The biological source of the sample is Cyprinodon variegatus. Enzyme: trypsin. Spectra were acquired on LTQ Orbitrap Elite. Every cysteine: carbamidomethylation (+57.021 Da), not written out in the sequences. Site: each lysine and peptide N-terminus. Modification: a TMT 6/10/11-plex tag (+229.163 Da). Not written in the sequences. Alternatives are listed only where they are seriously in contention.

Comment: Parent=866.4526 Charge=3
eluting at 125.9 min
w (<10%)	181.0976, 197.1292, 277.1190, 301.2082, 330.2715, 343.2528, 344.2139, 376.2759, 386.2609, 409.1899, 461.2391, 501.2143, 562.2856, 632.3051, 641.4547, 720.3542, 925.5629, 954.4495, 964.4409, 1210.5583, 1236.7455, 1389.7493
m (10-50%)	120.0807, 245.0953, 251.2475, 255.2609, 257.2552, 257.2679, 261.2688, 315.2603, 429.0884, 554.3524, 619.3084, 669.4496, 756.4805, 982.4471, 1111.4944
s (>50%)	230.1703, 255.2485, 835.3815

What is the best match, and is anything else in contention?
ACTGTDFEVSPTLKPM(ox)QQI
Match confidence: 99%

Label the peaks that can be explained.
{"120.0807": "immonium F", "230.1703": "whole tag", "301.2082": "b1", "461.2391": "b2", "501.2143": "int(PM(ox)QQ)", "562.2856": "b3", "619.3084": "b4", "632.3051": "y5", "669.4496": "int(PTLK)", "720.3542": "b5", "835.3815": "b6", "925.5629": "y6-CH4SO", "954.4495": "a7", "964.4409": "b7-H2O", "982.4471": "b7", "1111.4944": "b8", "1210.5583": "b9", "1236.7455": "y9-CH4SO"}

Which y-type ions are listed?
y5.

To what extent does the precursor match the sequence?
The expected m/z is 866.4500, making the error +3.0 ppm.